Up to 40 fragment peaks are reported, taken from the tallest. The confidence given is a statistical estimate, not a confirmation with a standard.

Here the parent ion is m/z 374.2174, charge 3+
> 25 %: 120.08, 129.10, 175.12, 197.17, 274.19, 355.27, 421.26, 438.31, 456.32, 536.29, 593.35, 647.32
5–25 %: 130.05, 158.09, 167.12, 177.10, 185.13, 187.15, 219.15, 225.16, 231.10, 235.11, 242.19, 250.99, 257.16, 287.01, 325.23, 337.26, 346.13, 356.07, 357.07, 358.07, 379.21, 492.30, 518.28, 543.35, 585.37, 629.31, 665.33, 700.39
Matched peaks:
m/z 120.08: imm. F
m/z 158.09: y1-NH3
m/z 175.12: y1
m/z 225.16: b2-NH3
m/z 231.10: int(TE)
m/z 242.19: b2
m/z 257.16: y2-NH3
m/z 274.19: y2
m/z 337.26: b3-H2O
m/z 346.13: int(TED)
m/z 355.27: b3
m/z 421.26: y3
m/z 438.31: b4-H2O
m/z 456.32: b4
m/z 518.28: y4-H2O
m/z 536.29: y4
m/z 585.37: b5
m/z 647.32: y5-H2O
m/z 665.33: y5
m/z 700.39: b6
Peptide call: KLITEDFVR, probability 85%; else something unlisted, probability 15%
Chemical formula: C51H85N13O15
Error: +1.4 ppm
Share of listed intensity explained: 68%
Residues the ladder does not order: K1-L2

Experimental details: Sample from Homo sapiens. Digestion: trypsin. Fragmented using HCD.